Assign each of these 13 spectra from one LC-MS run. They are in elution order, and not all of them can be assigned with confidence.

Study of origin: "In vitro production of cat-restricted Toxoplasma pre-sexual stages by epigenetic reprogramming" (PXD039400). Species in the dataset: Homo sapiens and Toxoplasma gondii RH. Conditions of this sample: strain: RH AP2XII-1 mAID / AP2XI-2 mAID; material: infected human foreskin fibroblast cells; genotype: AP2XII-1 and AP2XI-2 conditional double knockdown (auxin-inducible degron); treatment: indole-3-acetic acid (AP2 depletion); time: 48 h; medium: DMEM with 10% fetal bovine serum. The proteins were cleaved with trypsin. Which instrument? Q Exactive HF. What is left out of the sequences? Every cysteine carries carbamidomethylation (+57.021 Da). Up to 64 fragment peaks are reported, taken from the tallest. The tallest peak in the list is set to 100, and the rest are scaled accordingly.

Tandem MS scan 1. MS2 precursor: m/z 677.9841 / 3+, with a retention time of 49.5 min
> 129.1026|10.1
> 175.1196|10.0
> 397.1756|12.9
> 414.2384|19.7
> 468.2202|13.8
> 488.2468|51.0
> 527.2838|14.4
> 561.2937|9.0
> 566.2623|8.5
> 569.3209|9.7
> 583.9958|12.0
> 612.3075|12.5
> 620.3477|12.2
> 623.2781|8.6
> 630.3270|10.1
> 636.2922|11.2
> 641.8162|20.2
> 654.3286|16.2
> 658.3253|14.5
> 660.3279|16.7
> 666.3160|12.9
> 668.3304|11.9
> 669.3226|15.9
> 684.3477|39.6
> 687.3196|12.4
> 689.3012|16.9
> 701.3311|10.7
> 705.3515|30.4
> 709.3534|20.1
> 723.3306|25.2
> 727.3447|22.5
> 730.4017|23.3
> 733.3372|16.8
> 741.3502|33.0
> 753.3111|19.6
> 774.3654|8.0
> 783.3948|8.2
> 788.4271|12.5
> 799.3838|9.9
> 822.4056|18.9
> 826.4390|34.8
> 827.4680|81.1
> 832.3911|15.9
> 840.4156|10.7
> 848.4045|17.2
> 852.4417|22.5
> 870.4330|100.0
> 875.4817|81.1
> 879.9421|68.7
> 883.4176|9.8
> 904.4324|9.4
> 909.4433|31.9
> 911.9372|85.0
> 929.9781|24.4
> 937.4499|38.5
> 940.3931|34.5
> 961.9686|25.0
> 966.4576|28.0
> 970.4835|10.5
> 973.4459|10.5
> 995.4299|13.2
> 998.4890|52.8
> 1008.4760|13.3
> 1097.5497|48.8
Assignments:
129.1026: y1-H2O+
414.2384: y3-H2O+
468.2202: b5+
654.3286: b7+
705.3515: y6+
733.3372: y14++
774.3654: y15-NH3++
822.4056: b9+
909.4433: y8+
937.4499: b10+
966.4576: y9+
Plausible peptides:
* SVSGHVSPADEGGFSADREK (confidence 0.90)
Mods: none; Bond coverage: 8 of 19; Organism: Toxoplasma gondii; Stretches of unproven order: S1-H5, P8-A9, G13-F14, S15-K20

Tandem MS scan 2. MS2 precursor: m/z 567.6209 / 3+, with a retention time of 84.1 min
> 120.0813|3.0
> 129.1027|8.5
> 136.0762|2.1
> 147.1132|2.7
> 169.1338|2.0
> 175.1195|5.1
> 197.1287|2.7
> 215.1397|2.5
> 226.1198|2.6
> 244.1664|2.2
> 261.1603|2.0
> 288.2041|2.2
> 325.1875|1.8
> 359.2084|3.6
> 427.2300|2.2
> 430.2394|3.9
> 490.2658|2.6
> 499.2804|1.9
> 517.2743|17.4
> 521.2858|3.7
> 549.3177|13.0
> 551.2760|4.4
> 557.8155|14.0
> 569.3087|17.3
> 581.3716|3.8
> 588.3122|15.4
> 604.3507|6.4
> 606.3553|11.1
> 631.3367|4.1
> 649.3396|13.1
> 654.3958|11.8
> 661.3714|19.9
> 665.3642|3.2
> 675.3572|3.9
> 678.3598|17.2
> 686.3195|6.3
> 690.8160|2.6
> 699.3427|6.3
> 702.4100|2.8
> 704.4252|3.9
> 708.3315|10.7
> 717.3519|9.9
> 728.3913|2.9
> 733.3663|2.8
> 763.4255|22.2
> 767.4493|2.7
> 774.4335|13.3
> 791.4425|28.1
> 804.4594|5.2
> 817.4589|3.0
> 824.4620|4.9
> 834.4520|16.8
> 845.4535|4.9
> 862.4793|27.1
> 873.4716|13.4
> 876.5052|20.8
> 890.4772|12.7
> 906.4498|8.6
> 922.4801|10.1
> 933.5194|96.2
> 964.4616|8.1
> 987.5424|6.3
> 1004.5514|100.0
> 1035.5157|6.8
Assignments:
175.1195: y1+
359.2084: y3+
430.2394: y4+
517.2743: y5+
581.3716: b5+
588.3122: y6+
699.3427: y7-H2O+
717.3519: y7+
767.4493: b6+
824.4620: b7+
Plausible peptides:
* KPLELWGCEASAPSR (confidence 0.90)
Mods: only the fixed ones; Bond coverage: 9 of 14; Organism: Toxoplasma gondii; Stretches of unproven order: K1-L5, P13-S14

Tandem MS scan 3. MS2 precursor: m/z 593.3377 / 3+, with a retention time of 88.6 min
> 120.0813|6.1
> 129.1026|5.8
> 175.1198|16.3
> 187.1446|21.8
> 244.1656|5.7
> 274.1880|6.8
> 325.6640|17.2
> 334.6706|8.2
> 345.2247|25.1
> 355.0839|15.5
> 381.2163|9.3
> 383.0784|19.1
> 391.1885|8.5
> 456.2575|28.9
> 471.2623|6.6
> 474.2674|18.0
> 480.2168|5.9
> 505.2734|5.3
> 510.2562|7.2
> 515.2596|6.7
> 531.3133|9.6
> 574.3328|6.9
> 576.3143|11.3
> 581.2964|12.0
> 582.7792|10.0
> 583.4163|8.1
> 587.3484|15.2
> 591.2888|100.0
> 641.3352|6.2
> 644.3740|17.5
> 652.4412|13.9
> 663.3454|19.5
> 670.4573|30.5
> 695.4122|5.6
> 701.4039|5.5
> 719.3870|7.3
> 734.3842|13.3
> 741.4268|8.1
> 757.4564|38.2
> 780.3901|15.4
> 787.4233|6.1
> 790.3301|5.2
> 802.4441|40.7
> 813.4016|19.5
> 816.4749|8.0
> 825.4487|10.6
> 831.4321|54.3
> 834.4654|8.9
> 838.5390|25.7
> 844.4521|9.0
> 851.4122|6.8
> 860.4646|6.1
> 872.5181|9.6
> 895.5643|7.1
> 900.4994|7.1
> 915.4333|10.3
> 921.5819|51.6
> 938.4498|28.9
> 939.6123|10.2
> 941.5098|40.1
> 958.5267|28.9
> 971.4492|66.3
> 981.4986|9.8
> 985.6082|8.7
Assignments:
175.1198: y1+
505.2734: y5+
576.3143: y6+
663.3454: y7+
734.3842: y8+
802.4441: b16++
816.4749: b7-H2O+
831.4321: y9+
Plausible peptides:
* LQLLHQTLPASATAASR (confidence 0.90)
Mods: none; Bond coverage: 6 of 16; Organism: Toxoplasma gondii; Stretches of unproven order: L1-L8, T13-S16

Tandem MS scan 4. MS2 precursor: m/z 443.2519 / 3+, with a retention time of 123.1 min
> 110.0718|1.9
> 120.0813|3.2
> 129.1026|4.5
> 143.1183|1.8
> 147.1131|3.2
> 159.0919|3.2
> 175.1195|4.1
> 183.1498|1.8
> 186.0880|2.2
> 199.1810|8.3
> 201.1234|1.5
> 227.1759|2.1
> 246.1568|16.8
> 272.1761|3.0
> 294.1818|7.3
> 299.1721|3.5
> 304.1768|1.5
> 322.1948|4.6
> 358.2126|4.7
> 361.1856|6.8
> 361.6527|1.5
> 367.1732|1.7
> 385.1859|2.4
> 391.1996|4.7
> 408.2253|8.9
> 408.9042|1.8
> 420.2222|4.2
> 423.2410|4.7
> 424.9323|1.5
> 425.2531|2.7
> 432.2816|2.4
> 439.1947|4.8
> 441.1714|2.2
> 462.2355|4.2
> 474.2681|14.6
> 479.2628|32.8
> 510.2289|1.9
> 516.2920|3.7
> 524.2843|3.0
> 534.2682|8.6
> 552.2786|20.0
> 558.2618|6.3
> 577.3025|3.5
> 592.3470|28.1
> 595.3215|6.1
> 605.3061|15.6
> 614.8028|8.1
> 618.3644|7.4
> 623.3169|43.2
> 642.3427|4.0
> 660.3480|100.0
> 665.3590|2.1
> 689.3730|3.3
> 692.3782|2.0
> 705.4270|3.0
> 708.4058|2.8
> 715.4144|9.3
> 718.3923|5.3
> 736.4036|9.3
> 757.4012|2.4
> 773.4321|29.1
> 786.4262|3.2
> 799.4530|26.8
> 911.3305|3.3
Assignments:
110.0718: imm H
120.0813: imm F
129.1026: y1-H2O+
147.1131: y1+
294.1818: y2+
299.1721: internal LAN
304.1768: b3-H2O+
391.1996: y3-NH3+
408.2253: y3+
423.2410: b4+
439.1947: internal HTEA
462.2355: y4-NH3+
479.2628: y4+
524.2843: a5+
534.2682: b5-H2O+
552.2786: b5+
592.3470: y5+
595.3215: a6+
605.3061: b6-H2O+
623.3169: b6+
705.4270: y6+
708.4058: a7+
718.3923: b7-H2O+
736.4036: b7+
Plausible peptides:
* ALHTEALLANFK (confidence 0.99)
Mods: none; Bond coverage: 8 of 11; Organism: Toxoplasma gondii; Stretches of unproven order: A1-T4

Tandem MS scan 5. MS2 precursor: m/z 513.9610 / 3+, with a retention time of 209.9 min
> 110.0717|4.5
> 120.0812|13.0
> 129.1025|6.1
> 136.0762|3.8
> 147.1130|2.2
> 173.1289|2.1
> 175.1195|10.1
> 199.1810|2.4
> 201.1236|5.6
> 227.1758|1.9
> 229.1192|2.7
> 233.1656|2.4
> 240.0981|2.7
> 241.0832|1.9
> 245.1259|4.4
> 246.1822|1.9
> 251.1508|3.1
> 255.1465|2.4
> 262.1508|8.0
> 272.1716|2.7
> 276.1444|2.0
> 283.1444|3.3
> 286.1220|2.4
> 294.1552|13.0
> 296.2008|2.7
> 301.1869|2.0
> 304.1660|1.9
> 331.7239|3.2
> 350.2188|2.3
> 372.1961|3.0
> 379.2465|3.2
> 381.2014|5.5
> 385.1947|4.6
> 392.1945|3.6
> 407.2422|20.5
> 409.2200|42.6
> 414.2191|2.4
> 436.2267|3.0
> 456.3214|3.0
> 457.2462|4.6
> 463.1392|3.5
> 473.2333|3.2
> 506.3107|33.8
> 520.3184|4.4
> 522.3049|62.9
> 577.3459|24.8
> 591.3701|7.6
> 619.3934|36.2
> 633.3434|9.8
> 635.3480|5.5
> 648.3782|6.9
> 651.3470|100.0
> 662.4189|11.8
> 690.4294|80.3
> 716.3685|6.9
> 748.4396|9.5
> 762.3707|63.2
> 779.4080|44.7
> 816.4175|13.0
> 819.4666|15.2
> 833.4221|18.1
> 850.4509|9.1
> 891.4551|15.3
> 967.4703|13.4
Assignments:
110.0717: imm H
120.0812: imm F
129.1025: a2+
175.1195: y1+
245.1259: y2-NH3+
251.1508: internal HL
262.1508: y2+
276.1444: b3-H2O+
294.1552: b3+
350.2188: internal VHL
379.2465: a4+
381.2014: y6-H2O++
392.1945: y3-NH3+
407.2422: b4+
409.2200: y3+
506.3107: b5+
522.3049: y4+
619.3934: b6+
633.3434: y5-H2O+
651.3470: y5+
690.4294: b7+
762.3707: y6-NH3+
779.4080: y6+
833.4221: y7-NH3+
850.4509: y7+
Plausible peptides:
* GVHLVLAAQELFSR (confidence 0.99)
Mods: none; Bond coverage: 11 of 13; Organism: Toxoplasma gondii; Stretches of unproven order: G1-H3

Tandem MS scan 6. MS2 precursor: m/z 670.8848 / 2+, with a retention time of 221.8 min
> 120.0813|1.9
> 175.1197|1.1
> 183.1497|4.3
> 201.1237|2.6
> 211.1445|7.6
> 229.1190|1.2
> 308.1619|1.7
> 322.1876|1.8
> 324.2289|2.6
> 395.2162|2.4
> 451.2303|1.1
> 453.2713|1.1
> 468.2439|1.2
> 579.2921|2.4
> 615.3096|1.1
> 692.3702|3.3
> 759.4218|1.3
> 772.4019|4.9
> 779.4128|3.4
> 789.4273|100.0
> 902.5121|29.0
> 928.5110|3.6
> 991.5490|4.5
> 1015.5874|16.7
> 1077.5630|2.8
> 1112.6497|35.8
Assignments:
120.0813: imm F
175.1197: y1+
183.1497: internal PL-CO
201.1237: a2+
211.1445: internal PL
229.1190: b2+
308.1619: b3-H2O+
322.1876: y2+
324.2289: internal PLL
395.2162: y6++
451.2303: y3+
468.2439: internal PLQE
579.2921: y4+
692.3702: y5+
772.4019: y6-NH3+
789.4273: y6+
902.5121: y7+
1015.5874: y8+
1112.6497: y9+
Plausible peptides:
* EVPLLPLQEFR (confidence 0.99)
Mods: none; Bond coverage: 9 of 10; Organism: Toxoplasma gondii; Stretches of unproven order: E1-V2

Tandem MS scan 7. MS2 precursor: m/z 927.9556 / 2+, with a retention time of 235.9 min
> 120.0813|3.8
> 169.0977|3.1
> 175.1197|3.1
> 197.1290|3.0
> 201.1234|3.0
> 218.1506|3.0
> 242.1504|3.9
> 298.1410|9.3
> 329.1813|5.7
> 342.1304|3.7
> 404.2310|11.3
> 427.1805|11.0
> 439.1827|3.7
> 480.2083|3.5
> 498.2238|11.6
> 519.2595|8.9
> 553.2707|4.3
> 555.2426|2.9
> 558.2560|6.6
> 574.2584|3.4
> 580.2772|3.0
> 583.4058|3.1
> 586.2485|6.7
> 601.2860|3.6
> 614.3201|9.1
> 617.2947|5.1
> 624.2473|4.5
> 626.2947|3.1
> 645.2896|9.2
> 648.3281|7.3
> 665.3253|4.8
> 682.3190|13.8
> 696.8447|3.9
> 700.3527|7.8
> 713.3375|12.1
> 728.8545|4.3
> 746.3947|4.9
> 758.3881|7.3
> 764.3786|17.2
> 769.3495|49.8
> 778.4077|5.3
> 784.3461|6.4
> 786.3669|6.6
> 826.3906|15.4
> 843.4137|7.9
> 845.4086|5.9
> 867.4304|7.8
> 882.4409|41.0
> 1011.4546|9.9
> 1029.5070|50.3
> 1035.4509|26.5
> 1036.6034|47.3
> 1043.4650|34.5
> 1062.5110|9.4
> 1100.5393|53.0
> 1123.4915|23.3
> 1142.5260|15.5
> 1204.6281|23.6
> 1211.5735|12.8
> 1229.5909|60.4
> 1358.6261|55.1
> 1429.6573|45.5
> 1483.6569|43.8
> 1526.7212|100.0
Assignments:
120.0813: imm F
169.0977: internal PA
201.1234: y2-NH3+
218.1506: y2+
242.1504: b3+
298.1410: internal PAE
329.1813: b4+
404.2310: y3+
427.1805: internal PAEE
498.2238: internal PAEEA
519.2595: y4+
645.2896: internal PAEEAF
682.3190: y5+
769.3495: y6+
826.3906: b9+
882.4409: y7+
1029.5070: y8+
1100.5393: y9+
1211.5735: y10-H2O+
1229.5909: y10+
1358.6261: y11+
1429.6573: y12+
1526.7212: y13+
Plausible peptides:
* AGLSPAEEAFLSYDWAK (confidence 0.99)
Mods: none; Bond coverage: 13 of 16; Organism: Toxoplasma gondii; Stretches of unproven order: A1-L3, A16-K17

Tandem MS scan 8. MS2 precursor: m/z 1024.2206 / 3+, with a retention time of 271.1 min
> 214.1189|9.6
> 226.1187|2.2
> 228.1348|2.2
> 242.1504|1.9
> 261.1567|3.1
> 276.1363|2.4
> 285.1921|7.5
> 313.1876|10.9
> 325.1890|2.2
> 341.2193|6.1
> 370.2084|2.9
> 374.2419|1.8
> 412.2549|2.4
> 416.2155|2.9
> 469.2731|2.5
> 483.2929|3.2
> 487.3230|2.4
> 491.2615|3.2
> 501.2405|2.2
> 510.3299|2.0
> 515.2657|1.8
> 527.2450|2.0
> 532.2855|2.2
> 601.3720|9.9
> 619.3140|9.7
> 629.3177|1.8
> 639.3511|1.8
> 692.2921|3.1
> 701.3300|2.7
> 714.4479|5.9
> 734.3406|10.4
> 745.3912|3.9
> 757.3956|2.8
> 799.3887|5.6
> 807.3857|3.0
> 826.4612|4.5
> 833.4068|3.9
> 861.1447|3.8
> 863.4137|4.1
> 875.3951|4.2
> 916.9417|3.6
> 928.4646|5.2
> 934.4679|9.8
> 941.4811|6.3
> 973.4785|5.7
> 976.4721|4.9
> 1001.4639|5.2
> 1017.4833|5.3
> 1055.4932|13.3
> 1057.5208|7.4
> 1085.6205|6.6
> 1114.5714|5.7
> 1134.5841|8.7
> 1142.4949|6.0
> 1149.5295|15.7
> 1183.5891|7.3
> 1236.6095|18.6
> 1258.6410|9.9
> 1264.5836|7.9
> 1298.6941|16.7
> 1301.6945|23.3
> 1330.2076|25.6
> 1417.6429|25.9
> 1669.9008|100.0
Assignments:
214.1189: b3+
228.1348: internal IN
242.1504: internal AAV
261.1567: y2+
276.1363: internal M[Oxidation]K
285.1921: a4+
313.1876: b4+
341.2193: internal LLN
374.2419: y3+
412.2549: b5+
469.2731: b6+
487.3230: y4+
601.3720: y5+
714.4479: y6+
826.4612: y15-H2O++
1085.6205: y9+
1301.6945: y11+
1330.2076: y24++
1669.9008: y15+
Plausible peptides:
* AAAVVGINSETIM[Oxidation]KPASISEEELLNLINK (confidence 0.90)
Mods: oxidation on M13; Bond coverage: 12 of 28; Organism: Homo sapiens; Stretches of unproven order: I7-K14, P15-I18, S19-E20, E21-L23, N28-K29

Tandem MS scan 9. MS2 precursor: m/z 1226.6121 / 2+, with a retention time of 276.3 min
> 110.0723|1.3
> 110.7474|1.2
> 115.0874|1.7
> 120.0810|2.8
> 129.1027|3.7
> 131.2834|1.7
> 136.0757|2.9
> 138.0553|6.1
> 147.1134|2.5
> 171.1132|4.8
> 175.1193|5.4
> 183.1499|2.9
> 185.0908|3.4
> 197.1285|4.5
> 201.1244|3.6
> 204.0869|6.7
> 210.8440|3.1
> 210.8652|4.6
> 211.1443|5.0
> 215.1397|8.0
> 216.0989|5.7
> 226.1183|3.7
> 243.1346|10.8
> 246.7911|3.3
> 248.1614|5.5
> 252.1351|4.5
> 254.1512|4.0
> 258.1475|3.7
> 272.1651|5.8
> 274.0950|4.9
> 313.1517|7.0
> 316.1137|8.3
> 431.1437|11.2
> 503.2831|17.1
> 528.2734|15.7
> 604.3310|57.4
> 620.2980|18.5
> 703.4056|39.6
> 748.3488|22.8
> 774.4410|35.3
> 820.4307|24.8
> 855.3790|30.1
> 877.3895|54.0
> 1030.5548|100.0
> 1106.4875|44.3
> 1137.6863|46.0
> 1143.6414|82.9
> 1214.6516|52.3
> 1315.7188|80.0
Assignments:
129.1027: y1-H2O+
136.0757: imm Y
147.1134: y1+
171.1132: internal AV
201.1244: internal VT
215.1397: a2+
216.0989: internal TN
243.1346: b2+
258.1475: y2-H2O+
316.1137: internal DAE
431.1437: internal DAED
503.2831: y4+
528.2734: b5+
604.3310: y5+
703.4056: y6+
774.4410: y7+
855.3790: b8-H2O+
1030.5548: y9+
1143.6414: y10+
1315.7188: y12+
Plausible peptides:
* ELVDAEDTTYTALQQAVTNLEK (confidence 0.99)
Mods: none; Bond coverage: 10 of 21; Stretches of unproven order: E1-L2, V3-A5, E6-Y10, T11-A12, N19-E21

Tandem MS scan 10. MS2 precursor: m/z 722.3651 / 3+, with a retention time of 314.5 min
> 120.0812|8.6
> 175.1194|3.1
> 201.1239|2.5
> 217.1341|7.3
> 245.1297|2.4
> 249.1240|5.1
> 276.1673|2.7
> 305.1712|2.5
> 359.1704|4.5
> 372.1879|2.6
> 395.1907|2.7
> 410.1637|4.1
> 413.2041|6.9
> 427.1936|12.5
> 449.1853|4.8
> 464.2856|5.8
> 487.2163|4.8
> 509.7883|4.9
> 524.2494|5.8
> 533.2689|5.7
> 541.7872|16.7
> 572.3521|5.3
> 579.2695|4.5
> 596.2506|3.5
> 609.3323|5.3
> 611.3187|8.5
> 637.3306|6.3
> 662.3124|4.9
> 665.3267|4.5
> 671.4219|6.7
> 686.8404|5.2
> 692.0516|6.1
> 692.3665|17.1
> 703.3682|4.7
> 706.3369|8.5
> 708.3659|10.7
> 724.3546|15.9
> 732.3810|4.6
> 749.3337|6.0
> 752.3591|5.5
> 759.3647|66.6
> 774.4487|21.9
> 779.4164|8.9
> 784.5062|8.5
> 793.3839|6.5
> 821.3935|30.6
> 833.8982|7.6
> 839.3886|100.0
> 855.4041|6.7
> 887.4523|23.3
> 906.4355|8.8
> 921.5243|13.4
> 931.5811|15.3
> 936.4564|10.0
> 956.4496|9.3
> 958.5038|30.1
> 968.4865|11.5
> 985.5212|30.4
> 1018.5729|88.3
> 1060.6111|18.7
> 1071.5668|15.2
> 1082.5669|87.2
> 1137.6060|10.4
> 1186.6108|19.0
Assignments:
120.0812: imm F
201.1239: internal LS
217.1341: internal PF-CO
245.1297: internal PF
359.1704: internal PFN
410.1637: b5-NH3+
413.2041: internal PLSD
427.1936: b5+
464.2856: y4+
509.7883: y9-CH4SO++
524.2494: b6+
533.2689: y9-NH3++
541.7872: y9++
609.3323: a7+
611.3187: y5+
637.3306: b7+
724.3546: b8+
774.4487: y7-CH4SO+
839.3886: b9+
921.5243: y8-CH4SO+
968.4865: y8-NH3+
985.5212: y8+
1018.5729: y9-CH4SO+
1082.5669: y9+
Plausible peptides:
* SPAGNPLSDPFPFNLM[Oxidation]FGLK (confidence 0.98)
Mods: oxidation on M16; Bond coverage: 9 of 19; Organism: Toxoplasma gondii; Stretches of unproven order: S1-N5, P10-F11, F13-L15, F17-K20

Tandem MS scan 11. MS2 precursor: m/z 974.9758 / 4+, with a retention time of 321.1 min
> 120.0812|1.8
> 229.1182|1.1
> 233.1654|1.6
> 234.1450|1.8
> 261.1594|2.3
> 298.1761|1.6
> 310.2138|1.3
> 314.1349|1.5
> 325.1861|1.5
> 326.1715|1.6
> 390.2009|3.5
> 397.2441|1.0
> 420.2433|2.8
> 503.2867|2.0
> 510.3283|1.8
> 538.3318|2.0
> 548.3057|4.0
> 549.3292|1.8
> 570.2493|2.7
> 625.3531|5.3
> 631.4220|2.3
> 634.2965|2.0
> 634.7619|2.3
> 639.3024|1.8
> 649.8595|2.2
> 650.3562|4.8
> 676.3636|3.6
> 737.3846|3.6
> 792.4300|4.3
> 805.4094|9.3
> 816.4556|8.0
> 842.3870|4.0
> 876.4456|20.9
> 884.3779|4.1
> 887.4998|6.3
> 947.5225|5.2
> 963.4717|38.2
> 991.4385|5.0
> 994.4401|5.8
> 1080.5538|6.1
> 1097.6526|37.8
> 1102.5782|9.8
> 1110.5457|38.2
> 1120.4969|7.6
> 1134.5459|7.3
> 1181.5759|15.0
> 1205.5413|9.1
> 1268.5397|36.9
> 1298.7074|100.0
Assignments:
120.0812: imm F
233.1654: a2+
234.1450: y2+
261.1594: b2+
298.1761: internal ISP
310.2138: internal PLV
314.1349: internal PDT
326.1715: internal PLD
390.2009: b3+
397.2441: internal SPLV
420.2433: y4+
503.2867: internal LEFI
548.3057: y5+
639.3024: internal PDTPLD
650.3562: b5+
676.3636: y6+
737.3846: b6+
805.4094: y7+
876.4456: y8+
884.3779: y18-NH3++
947.5225: b8+
963.4717: y9+
1110.5457: y10+
1181.5759: y11+
Plausible peptides:
* FLEFISPLVLDAPDTPLDEDEGGASSAFSAEQQSVSK (confidence 0.90)
Mods: none; Bond coverage: 14 of 36; Organism: Toxoplasma gondii; Stretches of unproven order: F1-L2, F4-I5, P7-L8, V9-S26, S34-V35, S36-K37

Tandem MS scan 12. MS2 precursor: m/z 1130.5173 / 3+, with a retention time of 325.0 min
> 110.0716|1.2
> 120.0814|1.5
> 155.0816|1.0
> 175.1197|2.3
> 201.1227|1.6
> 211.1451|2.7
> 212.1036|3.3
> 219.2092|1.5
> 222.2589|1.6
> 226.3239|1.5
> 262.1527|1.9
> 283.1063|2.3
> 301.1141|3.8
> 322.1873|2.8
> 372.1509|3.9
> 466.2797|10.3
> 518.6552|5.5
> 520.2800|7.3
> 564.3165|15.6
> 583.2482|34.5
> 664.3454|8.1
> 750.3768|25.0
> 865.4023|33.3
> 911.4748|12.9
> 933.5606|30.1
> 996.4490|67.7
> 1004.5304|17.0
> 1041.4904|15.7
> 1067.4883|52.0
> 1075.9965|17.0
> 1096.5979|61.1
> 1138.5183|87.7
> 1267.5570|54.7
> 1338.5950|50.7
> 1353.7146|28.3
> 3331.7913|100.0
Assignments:
120.0814: imm F
175.1197: y1+
211.1451: internal PI
212.1036: internal PN
283.1063: b3-H2O+
301.1141: b3+
322.1873: y2+
372.1509: b4+
520.2800: internal PPPID
564.3165: y4+
583.2482: b6+
750.3768: y6+
865.4023: y7+
996.4490: y8+
1067.4883: y9+
1138.5183: y10+
1267.5570: y11+
1338.5950: y12+
Plausible peptides:
* EGNAPNPPPIDGSFTEEEAVAEAAMDADEIFR (confidence 0.90)
Mods: none; Bond coverage: 13 of 31; Organism: Toxoplasma gondii; Stretches of unproven order: E1-N3, P5-N6, P7-V20, A27-D28, E29-I30

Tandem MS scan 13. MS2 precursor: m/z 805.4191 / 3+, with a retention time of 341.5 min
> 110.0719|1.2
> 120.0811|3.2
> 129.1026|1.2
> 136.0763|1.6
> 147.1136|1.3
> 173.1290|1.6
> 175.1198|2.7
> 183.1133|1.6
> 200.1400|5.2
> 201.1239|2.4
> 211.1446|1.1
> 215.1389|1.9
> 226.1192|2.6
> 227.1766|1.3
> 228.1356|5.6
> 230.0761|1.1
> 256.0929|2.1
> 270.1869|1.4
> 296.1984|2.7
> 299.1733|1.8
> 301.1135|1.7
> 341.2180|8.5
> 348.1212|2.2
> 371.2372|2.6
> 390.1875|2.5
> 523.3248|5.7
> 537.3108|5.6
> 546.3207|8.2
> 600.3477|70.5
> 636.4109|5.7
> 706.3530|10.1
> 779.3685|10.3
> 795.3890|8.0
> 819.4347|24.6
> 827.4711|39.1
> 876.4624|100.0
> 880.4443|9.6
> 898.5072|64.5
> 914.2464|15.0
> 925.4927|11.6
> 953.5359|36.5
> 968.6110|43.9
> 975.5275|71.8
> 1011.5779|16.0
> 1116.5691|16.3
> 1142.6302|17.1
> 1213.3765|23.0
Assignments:
175.1198: y1+
200.1400: a2+
228.1356: b2+
299.1733: internal LAN
341.2180: b3+
348.1212: internal AEM[Oxidation]
600.3477: y5+
827.4711: y7+
898.5072: y8+
925.4927: b8+
1011.5779: y9+
1142.6302: y10+
Plausible peptides:
* NLLMDPQIAEM[Oxidation]MLANIPSLQR (confidence 0.75)
* NLLM[Oxidation]DPQIAEMMLANIPSLQR (confidence 0.15)
* other (confidence 0.10)
Localization is not certain.
Organism: Toxoplasma gondii